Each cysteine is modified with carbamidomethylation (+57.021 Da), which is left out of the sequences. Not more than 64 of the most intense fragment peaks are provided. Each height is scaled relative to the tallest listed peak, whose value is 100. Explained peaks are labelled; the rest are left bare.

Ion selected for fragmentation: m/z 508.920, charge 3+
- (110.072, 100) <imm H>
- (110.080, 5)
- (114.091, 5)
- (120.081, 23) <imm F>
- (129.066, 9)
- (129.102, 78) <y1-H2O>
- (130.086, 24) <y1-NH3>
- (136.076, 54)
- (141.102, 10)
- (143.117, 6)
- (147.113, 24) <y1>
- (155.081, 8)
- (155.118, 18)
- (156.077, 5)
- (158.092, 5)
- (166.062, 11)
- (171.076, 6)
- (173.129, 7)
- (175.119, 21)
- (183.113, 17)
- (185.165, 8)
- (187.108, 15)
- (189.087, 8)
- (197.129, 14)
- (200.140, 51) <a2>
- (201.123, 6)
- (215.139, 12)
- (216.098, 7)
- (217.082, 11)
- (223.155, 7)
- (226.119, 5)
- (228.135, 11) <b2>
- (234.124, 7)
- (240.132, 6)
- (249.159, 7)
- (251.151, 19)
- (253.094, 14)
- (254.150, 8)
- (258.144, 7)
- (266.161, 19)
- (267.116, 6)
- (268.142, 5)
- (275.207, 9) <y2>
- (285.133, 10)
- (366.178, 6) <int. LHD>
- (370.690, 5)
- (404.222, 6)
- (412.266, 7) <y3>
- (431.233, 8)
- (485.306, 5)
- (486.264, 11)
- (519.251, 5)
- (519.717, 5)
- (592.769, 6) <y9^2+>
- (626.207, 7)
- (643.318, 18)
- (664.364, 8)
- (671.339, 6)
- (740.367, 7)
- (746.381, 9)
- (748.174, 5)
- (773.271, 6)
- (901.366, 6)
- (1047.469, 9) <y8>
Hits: {"NILHDEEDFHKK": "99%"}
PTMs: none | Chemical formula: C67H101N19O22 | Bond coverage: 6 of 11 | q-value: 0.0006 | From protein: Novel putative transporter 1, putative (PF3D7_0104800, Q8I291) | Protein positions: 360-371 | Organism: Plasmodium falciparum | Residues the ladder does not order: N1-I2, D5-F9

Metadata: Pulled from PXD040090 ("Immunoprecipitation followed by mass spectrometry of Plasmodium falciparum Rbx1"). Taxonomy: Plasmodium falciparum 3D7. The peptides come from proteins digested with trypsin. Precursors were fragmented using HCD; instrument: Q Exactive HF.